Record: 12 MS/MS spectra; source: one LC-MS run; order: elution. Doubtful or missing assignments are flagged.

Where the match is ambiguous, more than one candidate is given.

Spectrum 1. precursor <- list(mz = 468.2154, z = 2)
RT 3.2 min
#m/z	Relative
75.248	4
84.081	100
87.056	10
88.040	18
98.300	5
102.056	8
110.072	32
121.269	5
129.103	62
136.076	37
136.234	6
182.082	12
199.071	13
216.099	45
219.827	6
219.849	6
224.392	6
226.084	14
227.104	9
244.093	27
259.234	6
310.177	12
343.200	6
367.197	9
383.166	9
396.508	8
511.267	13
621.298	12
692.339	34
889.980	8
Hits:
#1 NEASSHKY (0.85)
#2 something else (0.15)
Peak labels:
y1 +Y: 182.082
y2 +K: 310.177
y5 +SSH: 621.298
y6 +A: 692.339
b2 +NE: 244.093
b2-H2O: 226.084
a1: 87.056
a2: 216.099
internal-ASSH: 383.166
immonium K-NH3: 84.081
immonium E: 102.056
immonium H: 110.072
immonium Y: 136.076

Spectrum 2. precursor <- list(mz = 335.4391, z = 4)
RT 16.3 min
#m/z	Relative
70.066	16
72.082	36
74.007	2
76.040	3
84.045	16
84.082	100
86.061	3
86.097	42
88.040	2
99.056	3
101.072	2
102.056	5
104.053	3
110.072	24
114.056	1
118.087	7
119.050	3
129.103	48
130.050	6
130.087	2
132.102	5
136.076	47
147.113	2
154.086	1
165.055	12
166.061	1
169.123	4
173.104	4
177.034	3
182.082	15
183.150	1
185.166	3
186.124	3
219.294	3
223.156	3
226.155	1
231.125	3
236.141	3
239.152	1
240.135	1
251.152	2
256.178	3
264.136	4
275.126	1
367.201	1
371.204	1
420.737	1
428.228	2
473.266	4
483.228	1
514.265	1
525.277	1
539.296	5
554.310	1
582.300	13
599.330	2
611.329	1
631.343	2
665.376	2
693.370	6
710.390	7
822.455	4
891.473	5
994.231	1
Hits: no reliable match

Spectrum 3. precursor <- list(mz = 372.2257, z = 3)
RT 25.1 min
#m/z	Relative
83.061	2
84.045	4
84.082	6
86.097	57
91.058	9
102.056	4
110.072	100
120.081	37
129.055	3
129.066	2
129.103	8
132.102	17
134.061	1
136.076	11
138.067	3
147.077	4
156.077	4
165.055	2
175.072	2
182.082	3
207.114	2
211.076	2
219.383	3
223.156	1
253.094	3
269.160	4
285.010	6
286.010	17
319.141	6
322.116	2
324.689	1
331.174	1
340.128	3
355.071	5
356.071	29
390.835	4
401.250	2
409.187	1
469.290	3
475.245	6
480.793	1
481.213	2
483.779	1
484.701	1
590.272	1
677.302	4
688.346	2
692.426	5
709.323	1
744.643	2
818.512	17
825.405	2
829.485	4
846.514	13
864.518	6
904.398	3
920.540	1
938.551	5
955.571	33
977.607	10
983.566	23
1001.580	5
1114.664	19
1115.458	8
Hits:
#1 HPRTRVVHL (0.70)
#2 something else (0.30)
Peak labels:
y1 +L: 132.102
y2 +H: 269.160
y8: 977.607
b5²⁺: 324.689
b7 +VV: 846.514
b8 +H: 983.566
y8-NH3²⁺: 480.793
b4-NH3: 475.245
b7-NH3: 829.485
b8-NH3²⁺: 483.779
a7: 818.512
a8: 955.571
precursor: 1114.664
immonium L/I: 86.097
immonium H: 110.072

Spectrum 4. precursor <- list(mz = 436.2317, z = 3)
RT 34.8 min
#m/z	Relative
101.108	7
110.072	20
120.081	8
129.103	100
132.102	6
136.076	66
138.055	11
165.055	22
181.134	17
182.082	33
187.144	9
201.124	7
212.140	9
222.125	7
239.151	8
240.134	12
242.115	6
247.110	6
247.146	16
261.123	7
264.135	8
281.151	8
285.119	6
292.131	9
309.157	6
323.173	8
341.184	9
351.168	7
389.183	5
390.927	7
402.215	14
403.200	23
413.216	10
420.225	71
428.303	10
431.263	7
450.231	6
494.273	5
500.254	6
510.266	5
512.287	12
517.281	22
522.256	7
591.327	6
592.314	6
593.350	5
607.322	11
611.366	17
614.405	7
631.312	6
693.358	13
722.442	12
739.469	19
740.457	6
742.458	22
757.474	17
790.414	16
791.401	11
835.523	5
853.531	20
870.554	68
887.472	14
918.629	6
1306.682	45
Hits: not identified

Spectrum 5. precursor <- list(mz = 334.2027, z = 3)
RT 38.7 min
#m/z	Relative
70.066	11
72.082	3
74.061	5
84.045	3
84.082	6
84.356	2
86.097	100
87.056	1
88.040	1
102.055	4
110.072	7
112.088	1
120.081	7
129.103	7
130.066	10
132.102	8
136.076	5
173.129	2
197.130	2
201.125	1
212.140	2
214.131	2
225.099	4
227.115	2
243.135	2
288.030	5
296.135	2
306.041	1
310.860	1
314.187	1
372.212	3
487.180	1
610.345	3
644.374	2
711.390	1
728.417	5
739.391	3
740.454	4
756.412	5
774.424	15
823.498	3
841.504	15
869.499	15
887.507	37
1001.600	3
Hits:
#1 LSRIRNEL (0.50)
#2 SLRRVQEL (0.35)
#3 SLRNRELL (0.10)
Peak labels, assuming the first:
y1 +L: 132.102
y5: 644.374
y7 +SR: 887.507
b2 +LS: 201.125
b6: 740.454
b7 +E: 869.499
y2-H2O: 243.135
a2: 173.129
a7: 841.504
immonium E-H2O: 84.045
immonium L/I: 86.097
immonium N: 87.056
immonium E: 102.055
immonium R-NH3: 112.088

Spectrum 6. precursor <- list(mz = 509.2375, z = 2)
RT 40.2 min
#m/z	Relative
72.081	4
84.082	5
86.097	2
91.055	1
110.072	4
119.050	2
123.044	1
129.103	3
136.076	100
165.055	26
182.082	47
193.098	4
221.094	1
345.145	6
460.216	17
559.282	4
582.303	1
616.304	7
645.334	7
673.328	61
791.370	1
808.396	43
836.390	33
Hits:
#1 RTSDVGGYY (0.95)
Peak labels:
y1 +Y: 182.082
y2 +Y: 345.145
b4: 460.216
b5 +V: 559.282
b6 +G: 616.304
b7 +G: 673.328
b8 +Y: 836.390
a7: 645.334
a8: 808.396
internal-GY-CO: 193.098
internal-GY: 221.094
immonium V: 72.081
immonium Y: 136.076

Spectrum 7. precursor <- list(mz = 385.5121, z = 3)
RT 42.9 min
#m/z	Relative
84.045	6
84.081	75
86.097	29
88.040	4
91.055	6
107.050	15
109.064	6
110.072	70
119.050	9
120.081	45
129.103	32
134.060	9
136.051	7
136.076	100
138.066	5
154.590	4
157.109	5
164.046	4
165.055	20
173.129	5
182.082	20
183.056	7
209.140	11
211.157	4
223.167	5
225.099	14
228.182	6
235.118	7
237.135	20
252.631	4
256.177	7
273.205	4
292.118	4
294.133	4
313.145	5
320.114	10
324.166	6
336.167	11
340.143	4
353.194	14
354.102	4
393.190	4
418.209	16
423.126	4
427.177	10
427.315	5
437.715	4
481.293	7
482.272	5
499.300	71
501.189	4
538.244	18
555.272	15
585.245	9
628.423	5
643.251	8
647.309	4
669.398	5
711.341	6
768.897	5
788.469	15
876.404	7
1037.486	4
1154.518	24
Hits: none found

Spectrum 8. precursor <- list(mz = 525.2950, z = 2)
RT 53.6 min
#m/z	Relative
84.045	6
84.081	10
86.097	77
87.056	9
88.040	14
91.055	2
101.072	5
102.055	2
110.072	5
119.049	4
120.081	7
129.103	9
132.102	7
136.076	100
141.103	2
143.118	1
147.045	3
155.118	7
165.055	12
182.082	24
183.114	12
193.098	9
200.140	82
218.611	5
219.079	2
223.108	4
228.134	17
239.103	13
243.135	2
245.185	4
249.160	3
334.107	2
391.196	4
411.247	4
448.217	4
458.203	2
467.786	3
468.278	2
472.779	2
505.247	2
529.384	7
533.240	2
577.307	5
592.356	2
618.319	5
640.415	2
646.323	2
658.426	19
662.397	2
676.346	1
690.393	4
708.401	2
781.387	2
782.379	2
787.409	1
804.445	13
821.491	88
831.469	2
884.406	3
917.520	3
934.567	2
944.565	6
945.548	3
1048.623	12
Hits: unknown

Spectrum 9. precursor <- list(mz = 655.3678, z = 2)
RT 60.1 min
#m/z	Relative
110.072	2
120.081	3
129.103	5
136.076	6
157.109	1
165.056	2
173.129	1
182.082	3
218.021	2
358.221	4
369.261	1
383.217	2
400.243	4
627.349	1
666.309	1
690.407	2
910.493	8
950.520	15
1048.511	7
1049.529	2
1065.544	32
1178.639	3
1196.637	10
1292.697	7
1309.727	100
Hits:
#1 RSRPPLQDDLL (0.90)
Peak labels:
y8: 910.493
b3 +RSR: 400.243
b8: 950.520
b9 +D: 1065.544
b10 +L: 1178.639
b3-NH3: 383.217
b6-NH3: 690.407
b9-NH3: 1048.511
precursor: 1309.727
internal-PPLQDD: 666.309

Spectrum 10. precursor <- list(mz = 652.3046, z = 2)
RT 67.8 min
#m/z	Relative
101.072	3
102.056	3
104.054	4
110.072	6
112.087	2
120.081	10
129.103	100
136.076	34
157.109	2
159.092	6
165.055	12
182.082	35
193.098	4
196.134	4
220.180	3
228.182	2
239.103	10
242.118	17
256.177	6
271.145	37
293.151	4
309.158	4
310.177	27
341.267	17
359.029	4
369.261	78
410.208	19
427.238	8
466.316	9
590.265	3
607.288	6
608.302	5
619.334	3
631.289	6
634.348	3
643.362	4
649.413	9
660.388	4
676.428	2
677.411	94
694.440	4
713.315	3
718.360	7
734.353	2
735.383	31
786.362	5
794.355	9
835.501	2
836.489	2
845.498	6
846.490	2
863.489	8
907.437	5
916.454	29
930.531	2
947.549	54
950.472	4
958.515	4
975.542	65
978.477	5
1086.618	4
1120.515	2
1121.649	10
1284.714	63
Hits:
#1 RMVEDYLASGY (0.85)
#2 something else (0.15)
Peak labels:
y1 +Y: 182.082
y2 +G: 239.103
b5: 631.289
b6 +Y: 794.355
b7 +L: 907.437
b8 +A: 978.477
immonium E: 102.056
immonium M: 104.054
immonium R-NH3: 112.087
immonium Y: 136.076

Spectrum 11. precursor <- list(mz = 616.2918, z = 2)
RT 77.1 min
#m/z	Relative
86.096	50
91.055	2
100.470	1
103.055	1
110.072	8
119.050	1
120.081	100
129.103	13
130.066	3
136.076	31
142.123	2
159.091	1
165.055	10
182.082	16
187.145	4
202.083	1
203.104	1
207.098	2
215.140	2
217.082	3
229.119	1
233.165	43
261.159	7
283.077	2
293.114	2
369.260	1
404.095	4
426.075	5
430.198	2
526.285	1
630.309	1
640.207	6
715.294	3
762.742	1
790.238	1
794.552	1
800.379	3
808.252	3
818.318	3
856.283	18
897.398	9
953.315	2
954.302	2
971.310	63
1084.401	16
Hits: no peptide assigned

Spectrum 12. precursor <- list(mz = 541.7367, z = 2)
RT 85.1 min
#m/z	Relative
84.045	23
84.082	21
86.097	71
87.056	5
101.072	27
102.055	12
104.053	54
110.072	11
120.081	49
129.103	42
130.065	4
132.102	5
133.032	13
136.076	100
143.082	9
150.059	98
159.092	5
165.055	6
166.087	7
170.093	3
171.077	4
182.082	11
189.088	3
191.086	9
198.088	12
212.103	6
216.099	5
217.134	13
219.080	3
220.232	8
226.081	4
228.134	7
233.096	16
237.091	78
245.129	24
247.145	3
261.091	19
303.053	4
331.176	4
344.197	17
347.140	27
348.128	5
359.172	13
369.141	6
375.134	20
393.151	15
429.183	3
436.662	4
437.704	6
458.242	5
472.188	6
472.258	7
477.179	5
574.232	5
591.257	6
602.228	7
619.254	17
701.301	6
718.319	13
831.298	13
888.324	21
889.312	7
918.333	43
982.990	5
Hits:
#1 MENPFVQSM (0.99)
Peak labels:
y1 +M: 150.059
y2 +S: 237.091
b2 +ME: 261.091
b3 +N: 375.134
b4 +P: 472.188
b5 +F: 619.254
b6 +V: 718.319
y2-H2O: 219.080
b5-NH3: 602.228
b6-NH3: 701.301
a2: 233.096
a3: 347.140
a5: 591.257
internal-PFV: 344.197
internal-NPF: 359.172
internal-NPFV: 458.242
internal-PFVQ: 472.258
immonium E-H2O: 84.045
immonium N: 87.056
immonium Q: 101.072
immonium E: 102.055
immonium M: 104.053
immonium F: 120.081

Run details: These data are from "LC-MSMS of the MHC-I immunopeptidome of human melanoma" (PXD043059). Material from Homo sapiens was analysed. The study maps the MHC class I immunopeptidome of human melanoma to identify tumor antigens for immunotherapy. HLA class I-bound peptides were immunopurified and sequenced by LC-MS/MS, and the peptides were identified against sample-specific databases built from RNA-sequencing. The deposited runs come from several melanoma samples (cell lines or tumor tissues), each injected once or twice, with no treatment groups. Sample details: extract: MHC class I immunoprecipitated peptides. The peptides went into the measurement without being digested by a protease. The mass spectrometer used for acquisition was orbitrap.